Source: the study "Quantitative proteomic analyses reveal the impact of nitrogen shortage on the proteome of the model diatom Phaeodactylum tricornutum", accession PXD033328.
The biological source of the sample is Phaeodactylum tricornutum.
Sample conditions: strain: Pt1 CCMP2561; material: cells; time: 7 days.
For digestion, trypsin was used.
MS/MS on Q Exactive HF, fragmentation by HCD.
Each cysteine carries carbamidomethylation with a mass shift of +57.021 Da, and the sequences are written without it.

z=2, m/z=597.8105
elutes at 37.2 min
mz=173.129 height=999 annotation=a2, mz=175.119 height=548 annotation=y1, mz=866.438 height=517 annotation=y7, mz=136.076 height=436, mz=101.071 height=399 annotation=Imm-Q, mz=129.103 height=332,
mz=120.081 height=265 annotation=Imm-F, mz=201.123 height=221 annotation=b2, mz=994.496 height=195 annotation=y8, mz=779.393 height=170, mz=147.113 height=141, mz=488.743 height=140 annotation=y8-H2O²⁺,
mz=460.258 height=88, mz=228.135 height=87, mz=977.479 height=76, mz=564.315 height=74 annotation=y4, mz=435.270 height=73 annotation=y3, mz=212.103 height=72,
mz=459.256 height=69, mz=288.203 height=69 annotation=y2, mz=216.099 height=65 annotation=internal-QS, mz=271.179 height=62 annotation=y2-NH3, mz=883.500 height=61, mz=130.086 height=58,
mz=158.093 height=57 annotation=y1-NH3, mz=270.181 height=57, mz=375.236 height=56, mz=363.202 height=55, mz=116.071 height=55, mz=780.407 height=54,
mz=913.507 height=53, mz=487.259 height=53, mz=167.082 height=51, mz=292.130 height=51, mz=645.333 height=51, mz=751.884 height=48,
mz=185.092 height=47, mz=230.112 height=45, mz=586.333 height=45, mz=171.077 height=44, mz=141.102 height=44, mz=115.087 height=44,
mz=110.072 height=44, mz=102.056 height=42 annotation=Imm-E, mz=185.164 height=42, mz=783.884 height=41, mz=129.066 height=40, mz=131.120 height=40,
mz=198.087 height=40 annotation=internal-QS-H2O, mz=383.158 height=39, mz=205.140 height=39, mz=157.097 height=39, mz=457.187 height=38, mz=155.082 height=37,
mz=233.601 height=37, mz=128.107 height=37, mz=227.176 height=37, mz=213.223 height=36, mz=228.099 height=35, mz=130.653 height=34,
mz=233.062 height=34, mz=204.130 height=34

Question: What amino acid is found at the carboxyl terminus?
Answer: R = arginine.

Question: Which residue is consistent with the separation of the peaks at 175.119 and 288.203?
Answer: It works out to 113.084, which fits leucine or isoleucine (L/I) (residue mass 113.084).

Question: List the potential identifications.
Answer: SLQSSQEFLR
Confidence in the match: secure, 99%

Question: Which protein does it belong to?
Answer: Nucleoporin Nup54 alpha-helical domain-containing protein (PTTT1_LOCUS25938, A0A8J9X429), residues 291 to 300.

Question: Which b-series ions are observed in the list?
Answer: b2.

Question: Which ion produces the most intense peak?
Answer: What appears at m/z 173.129 is a2, namely the first 2 residues (SL), charge 1+, minus CO.

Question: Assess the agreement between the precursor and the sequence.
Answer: The theoretical value, m/z 597.8093, yields a relative error of +2.0 ppm.